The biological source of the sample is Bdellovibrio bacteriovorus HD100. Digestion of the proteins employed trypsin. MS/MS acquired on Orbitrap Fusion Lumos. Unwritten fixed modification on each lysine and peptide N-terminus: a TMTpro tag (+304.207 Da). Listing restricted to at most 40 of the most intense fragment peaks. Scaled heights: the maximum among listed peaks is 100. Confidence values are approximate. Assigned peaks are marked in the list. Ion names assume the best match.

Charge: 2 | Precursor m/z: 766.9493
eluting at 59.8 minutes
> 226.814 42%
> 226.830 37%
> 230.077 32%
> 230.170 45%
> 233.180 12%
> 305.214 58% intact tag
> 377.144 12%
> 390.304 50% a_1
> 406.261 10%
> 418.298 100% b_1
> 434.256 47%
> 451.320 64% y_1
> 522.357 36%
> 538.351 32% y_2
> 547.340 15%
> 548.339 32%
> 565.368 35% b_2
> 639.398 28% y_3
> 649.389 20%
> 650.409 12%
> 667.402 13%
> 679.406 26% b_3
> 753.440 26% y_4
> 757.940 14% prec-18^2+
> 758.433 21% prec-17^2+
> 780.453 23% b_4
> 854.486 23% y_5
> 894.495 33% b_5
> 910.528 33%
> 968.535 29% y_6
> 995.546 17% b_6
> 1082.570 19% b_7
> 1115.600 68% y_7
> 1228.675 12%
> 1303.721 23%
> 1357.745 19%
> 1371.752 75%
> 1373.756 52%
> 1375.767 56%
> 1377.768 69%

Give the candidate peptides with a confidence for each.
1. IFNTNTSK [confident]

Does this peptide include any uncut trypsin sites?
The peptide contains none.